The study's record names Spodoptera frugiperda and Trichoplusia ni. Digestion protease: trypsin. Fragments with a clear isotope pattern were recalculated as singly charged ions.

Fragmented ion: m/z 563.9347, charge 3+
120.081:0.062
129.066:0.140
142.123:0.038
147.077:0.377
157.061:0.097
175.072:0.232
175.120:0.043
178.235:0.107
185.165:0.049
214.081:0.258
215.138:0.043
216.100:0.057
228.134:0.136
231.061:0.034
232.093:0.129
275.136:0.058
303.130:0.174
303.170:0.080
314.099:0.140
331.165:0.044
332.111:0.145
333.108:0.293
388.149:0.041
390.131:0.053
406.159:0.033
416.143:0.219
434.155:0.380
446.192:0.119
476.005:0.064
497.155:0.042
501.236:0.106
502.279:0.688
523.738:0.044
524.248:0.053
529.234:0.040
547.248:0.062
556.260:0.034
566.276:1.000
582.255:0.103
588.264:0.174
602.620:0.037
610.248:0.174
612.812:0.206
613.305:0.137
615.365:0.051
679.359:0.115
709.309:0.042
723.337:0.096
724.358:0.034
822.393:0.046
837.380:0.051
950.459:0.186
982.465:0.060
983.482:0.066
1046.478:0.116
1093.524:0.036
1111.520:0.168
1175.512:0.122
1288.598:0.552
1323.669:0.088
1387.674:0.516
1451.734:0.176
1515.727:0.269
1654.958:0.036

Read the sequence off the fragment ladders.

For the precursor at m/z 563.9347 in charge state 3+, the neutral mass is 1688.782 Da.

From the C-terminus, the y series, with water plus one proton (19.018) as its origin:
y1 175.120: +156.102 = R
y? 566.276: +391.156 = a stretch that the mass alone does not identify
y? 679.359: +113.083 = L/I
y? 1046.478: +367.119 = a stretch that the mass alone does not identify
y? 1175.512: +129.034 = E
y? 1288.598: +113.086 = L/I
y? 1387.674: +99.076 = V
y? 1515.727: +128.053 = a gap that fits Q, or A + G (order open)
Step from the final y ion to the whole peptide (MH+): 174.06 = a mass that would fit S + S

The b ladder begins at 1.007 (a proton) and is read from the N-terminus:
b2 175.072: +174.065 = a mass that would fit S + S
b3 232.093: +57.021 = G
b4 303.130: +71.037 = A

Putting the steps together: [174.065 Da]GAVLE[367.119 Da]L[391.156 Da]R. This is not a full sequence. Leu and Ile weigh the same, so both are written L.

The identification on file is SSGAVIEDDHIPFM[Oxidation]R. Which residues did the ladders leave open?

Gap 174.065 -> SS (174.064)
Gap 367.119 -> DDH (367.113)
Gap 391.156 -> PFM[Oxidation] (391.157)
Peptide mass: 1688.783 Da (calculated).

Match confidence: very high, 99%
Annotation:
| m/z | ion |
|---|---|
| 120.081 | imm. F |
| 129.066 | int GA |
| 147.077 | a2 |
| 157.061 | b2-H2O |
| 175.072 | b2 |
| 175.120 | y1 |
| 214.081 | b3-H2O |
| 216.100 | int SGA |
| 228.134 | int GAV |
| 231.061 | int DD |
| 232.093 | b3 |
| 275.136 | a4 |
| 303.130 | b4 |
| 502.279 | y4-CH4SO |
| 523.738 | y8^2 |
| 556.260 | y9-CH4SO^2 |
| 566.276 | y4 |
| 588.264 | y9^2 |
| 615.365 | y5-CH4SO |
| 679.359 | y5 |
| 1046.478 | y8 |
| 1111.520 | y9-CH4SO |
| 1175.512 | y9 |
| 1288.598 | y10 |
| 1323.669 | y11-CH4SO |
| 1387.674 | y11 |
| 1451.734 | y13-CH4SO |
| 1515.727 | y13 |